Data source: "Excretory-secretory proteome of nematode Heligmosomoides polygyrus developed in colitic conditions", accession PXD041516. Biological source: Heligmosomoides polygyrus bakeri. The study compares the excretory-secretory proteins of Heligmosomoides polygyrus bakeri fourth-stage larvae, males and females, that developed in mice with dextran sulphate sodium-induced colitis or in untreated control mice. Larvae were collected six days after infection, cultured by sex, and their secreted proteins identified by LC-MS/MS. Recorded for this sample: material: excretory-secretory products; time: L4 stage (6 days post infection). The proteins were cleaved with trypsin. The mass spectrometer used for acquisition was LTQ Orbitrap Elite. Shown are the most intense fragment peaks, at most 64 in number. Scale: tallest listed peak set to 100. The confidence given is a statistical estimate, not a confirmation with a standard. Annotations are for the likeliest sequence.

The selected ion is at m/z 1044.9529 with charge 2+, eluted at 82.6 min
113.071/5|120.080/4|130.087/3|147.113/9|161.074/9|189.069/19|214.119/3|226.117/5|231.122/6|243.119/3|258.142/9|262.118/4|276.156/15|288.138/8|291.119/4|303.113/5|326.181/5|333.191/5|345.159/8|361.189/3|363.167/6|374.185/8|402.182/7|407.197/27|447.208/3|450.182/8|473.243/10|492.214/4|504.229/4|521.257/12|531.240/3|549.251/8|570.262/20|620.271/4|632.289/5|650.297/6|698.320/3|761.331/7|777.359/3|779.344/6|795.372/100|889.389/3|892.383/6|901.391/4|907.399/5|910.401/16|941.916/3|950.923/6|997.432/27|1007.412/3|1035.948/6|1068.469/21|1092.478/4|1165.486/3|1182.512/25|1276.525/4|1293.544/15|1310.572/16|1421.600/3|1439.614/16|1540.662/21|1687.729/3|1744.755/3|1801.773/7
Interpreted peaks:
mz,ion
120.08,immonium F
130.09,y1-NH3
147.11,y1
161.07,a2
189.07,b2
214.12,internal VGG
226.12,internal PQ
262.12,internal GGF
276.16,y2
288.14,b3
345.16,b4
361.19,internal VGGF
363.17,internal GGFT
374.19,a5
402.18,b5
407.20,y3
521.26,a6
531.24,b6-H2O
549.25,b6
570.26,y4
632.29,b7-H2O
650.30,b7
698.32,y5
761.33,b8-H2O
777.36,y6-H2O
779.34,b8
795.37,y6
889.39,b9-H2O
892.38,y7-H2O
901.39,y16^2+
907.40,b9
910.40,y7
941.92,y17-H2O^2+
950.92,y17^2+
997.43,y8
1035.95,parent-H2O^2+
1068.47,y9
1092.48,b11
1165.49,y10-NH3
1182.51,y10
1276.53,b13-H2O
1293.54,y11-NH3
1310.57,y11
1421.60,y12-H2O
1439.61,y12
1540.66,y13
1687.73,y14
1744.76,y15
1801.77,y16
Proposed peptide: GMVGGFTEQNASDPQYMEK
Confidence: firm
Other candidates: -
Chemical formula: C88H133N23O32S2 | Calculated monoisotopic mass: 2087.8928 Da | Bond coverage: 17 of 18 | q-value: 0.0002 | Protein's organism: Heligmosomoides polygyrus | Specificity: one end was not made by the enzyme